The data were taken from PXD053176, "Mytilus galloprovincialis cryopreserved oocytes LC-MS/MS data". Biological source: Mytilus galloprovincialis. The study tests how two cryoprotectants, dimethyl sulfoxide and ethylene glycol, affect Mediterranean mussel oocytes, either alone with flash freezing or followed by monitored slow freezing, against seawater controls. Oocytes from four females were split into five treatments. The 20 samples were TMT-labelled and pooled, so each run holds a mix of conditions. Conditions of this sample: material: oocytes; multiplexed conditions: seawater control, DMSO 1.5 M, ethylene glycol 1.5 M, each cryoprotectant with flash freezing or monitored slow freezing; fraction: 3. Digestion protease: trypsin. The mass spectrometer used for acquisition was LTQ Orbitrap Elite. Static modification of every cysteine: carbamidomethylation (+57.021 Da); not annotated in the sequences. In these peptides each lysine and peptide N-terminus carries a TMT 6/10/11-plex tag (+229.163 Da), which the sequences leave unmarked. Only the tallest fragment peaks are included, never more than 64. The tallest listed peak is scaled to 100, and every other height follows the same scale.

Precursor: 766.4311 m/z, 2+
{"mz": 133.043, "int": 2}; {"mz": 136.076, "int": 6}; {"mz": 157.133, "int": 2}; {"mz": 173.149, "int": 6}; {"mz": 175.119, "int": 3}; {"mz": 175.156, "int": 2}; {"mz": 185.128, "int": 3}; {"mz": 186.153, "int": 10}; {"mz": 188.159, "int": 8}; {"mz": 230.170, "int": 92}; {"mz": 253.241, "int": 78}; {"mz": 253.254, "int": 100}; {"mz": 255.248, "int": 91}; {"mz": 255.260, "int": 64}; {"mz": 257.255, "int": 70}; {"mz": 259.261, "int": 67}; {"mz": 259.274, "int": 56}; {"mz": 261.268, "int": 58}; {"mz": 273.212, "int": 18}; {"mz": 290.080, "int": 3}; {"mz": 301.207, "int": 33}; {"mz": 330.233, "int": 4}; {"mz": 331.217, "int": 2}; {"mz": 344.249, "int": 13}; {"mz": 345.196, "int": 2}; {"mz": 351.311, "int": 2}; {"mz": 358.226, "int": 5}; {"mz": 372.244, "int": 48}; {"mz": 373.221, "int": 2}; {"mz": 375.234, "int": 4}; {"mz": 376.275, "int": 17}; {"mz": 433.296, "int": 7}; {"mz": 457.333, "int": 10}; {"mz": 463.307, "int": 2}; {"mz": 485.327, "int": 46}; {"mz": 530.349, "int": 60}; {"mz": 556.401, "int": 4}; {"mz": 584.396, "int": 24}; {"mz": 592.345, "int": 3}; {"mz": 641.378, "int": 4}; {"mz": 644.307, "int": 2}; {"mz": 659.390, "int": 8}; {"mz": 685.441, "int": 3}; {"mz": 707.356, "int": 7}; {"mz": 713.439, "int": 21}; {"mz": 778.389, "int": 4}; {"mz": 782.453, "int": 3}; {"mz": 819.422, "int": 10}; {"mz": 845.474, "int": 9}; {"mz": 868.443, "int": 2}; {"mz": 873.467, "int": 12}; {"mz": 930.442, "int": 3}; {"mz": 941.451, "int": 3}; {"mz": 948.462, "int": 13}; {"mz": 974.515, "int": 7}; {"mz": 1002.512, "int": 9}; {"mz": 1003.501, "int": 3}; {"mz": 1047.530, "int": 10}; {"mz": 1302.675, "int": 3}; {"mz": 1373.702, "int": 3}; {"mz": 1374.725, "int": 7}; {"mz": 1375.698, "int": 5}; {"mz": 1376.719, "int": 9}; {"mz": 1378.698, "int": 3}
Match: AALVECEPGK
How sure: very strong
Molecular formula: C61[13C]8H116N14[15N]2O20S
Share of listed intensity explained: 40%
Backbone bonds with an ion: 9 of 9
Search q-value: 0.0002
Protein's organism: Mytilus galloprovincialis
Neutral mass: 1530.848 Da
Marked peaks: {"376.275": "y1", "433.296": "y2", "530.349": "y3", "659.390": "y4", "819.422": "y5", "948.462": "y6", "1047.530": "y7", "301.207": "b1", "372.244": "b2", "485.327": "b3", "584.396": "b4", "713.439": "b5", "873.467": "b6", "1002.512": "b7", "641.378": "y4-H2O", "273.212": "a1", "344.249": "a2", "457.333": "a3", "556.401": "a4", "685.441": "a5", "845.474": "a6", "974.515": "a7", "133.043": "C(cam) immonium", "230.170": "cleaved tag"}
Apparently also in the isolation window: QFSDAYESK (2+, m/z 766.90): y2 463.307, y3 592.345, b4 707.356, b5 778.389, b6 941.451